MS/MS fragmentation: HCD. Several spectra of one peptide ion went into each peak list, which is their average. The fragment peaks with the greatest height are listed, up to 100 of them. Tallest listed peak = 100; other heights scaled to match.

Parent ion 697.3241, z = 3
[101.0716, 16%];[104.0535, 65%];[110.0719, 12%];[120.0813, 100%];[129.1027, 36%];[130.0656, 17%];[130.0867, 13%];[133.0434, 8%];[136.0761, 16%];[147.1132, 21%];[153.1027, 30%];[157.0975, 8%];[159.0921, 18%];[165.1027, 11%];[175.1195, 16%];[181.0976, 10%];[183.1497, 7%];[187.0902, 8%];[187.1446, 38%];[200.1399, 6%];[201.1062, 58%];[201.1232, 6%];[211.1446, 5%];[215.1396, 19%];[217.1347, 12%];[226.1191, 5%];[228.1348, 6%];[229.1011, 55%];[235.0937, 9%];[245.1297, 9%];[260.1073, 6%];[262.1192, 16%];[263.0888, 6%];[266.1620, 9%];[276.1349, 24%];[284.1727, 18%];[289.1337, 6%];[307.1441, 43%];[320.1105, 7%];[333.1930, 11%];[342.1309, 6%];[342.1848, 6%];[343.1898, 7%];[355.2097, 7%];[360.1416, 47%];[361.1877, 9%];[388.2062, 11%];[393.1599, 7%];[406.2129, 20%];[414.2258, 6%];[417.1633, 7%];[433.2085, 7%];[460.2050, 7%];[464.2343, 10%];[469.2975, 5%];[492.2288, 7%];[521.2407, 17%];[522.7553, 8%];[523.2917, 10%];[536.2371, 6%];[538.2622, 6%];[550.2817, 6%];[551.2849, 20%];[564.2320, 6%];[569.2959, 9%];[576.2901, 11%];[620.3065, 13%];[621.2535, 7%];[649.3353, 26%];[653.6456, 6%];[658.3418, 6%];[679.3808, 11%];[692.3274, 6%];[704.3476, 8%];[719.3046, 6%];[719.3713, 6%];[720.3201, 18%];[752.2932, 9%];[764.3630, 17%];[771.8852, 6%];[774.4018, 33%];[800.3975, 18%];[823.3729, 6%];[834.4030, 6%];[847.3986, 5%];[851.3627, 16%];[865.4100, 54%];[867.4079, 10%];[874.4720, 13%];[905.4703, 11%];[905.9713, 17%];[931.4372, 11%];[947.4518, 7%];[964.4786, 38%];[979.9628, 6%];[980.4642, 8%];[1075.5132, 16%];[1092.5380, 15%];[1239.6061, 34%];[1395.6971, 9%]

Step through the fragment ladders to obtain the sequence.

The precursor sits at m/z 697.3241 with charge 3+, so the neutral mass is 2088.950 Da.

y series, reading in from the C-terminus, initial value water plus a proton (19.018):
y1 147.1132: +128.0954 = K
y? 307.1441: +160.0309 = maybe C + G; order not shown
y? 406.2129: +99.0688 = V
y? 521.2407: +115.0278 = D
y? 649.3353: +128.0946 = K
y? 764.3630: +115.0277 = D
y? 865.4100: +101.0470 = T
y? 964.4786: +99.0686 = V
y? 1092.5380: +128.0594 = Q
y? 1239.6061: +147.0681 = F
y? 1395.6971: +156.0910 = maybe R, or G + V; order not shown
The whole peptide (MH+) lies 694.26 above the last y ion, matching a stretch of undetermined residues

b series from the N-terminal end, starting value H+ (1.007):
b2 229.1011: +228.0938 = maybe D + L/I, or E + V, or M + P, or N + N; order not shown
b3 360.1416: +131.0405 = M
b? 752.2932: +392.1516 = a stretch of undetermined residues
b? 851.3627: +99.0695 = V

Given the precursor mass, the b ion at 360.1416 and the y ion at 1395.6971 break bonds that are 335.13 apart: a stretch of undetermined residues
Given the precursor mass, the b ion at 752.2932 and the y ion at 1395.6971 break bonds that are 57.03 apart: G

Result: (228.0938 Da)M(335.13 Da)GVFQVTDKDV(160.0309 Da)K, incomplete where a mass is shown.

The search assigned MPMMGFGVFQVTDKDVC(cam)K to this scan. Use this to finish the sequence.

MP accounts for the 228.0938 gap (calc. 228.093).
MGF accounts for the 335.13 gap (calc. 335.130).
C(cam) accounts for the 160.0309 gap (calc. 160.031).
Its calculated mass is 2088.950 Da, and the precursor gives 2088.950.

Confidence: firm
Fragment assignments: Imm-Q 101.07; Imm-M 104.05; Imm-F 120.08; y1-H2O 129.10; y1-NH3 130.09; Imm-C(cam) 133.04; y1 147.11; int(GV) 157.10; int(QV-CO) 200.14; a2 201.11; int(VT) 201.12; int(QV) 228.13; b2 229.10; int(MM-CO) 235.09; int(VC(cam)) 260.11; int(GFG) 262.12; int(MM) 263.09; int(FQ) 276.13; y2-H2O 289.13; y2 307.14; int(MMG) 320.11; b3-H2O 342.13; b3 360.14; int(GFGV) 361.19; y3-H2O 388.21; int(MGFG) 393.16; y3 406.21; int(PMMG) 417.16; y7^2+ 433.21; int(TDKD) 460.21; y4 521.24; y9-NH3^2+ 538.26; int(PMMGF) 564.23; y10^2+ 620.31; int(PMMGFG) 621.25; y5 649.34; y17^3+ 653.65; b7 752.29; y6 764.36; y13^2+ 771.89; y14^2+ 800.40; a8 823.37; y7-H2O 847.40; b8 851.36; y7 865.41; y16^2+ 931.44; y8-NH3 947.45; y8 964.48; y17^2+ 979.96; y17^2+ 13C 980.46; y9-NH3 1075.51; y9 1092.54; y10 1239.61; y12 1395.70